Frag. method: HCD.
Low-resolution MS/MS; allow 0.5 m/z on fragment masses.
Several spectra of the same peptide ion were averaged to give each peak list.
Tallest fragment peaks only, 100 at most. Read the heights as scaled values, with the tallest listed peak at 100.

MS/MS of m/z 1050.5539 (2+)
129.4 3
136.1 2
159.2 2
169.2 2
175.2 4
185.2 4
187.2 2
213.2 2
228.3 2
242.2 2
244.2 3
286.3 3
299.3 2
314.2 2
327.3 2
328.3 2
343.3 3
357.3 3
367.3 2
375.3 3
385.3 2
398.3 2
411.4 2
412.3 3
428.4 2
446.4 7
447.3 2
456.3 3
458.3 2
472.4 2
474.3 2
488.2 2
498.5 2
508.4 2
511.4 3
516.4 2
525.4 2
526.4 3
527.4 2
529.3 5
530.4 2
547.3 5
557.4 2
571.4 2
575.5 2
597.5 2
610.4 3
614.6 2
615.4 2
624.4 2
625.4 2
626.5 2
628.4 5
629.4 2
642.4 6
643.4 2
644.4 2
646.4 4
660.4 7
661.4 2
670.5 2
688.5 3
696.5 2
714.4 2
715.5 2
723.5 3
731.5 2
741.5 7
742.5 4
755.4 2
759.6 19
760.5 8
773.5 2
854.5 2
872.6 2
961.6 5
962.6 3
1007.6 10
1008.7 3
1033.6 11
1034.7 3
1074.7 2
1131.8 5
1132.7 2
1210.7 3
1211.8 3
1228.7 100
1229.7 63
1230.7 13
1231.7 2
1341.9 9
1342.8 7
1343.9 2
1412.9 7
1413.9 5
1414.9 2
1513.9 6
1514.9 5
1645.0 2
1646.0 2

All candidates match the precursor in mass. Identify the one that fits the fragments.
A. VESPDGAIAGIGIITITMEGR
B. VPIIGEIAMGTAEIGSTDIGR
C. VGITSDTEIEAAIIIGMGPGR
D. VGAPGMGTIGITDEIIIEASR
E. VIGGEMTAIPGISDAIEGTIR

The answer is E.

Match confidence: probable, 95%
Fragment annotation: 175.2 -> y1, 185.2 -> a2, 213.2 -> b2, 327.3 -> b4, 446.4 -> y4, 447.3 -> y4 M+1, 456.3 -> b5, 575.5 -> y5, 660.4 -> a7, 731.5 -> a8, 759.6 -> y7 or b8, 854.5 -> b9-H2O, 872.6 -> b9, 961.6 -> y9, 962.6 -> y9 M+1, 1131.8 -> y11, 1132.7 -> y11 M+1, 1210.7 -> y12-H2O, 1211.8 -> y12-NH3, 1228.7 -> y12, 1229.7 -> y12 M+1, 1341.9 -> y13, 1342.8 -> y13 M+1, 1513.9 -> y15, 1514.9 -> y15 M+1, 1645.0 -> y16, 1646.0 -> y16 M+1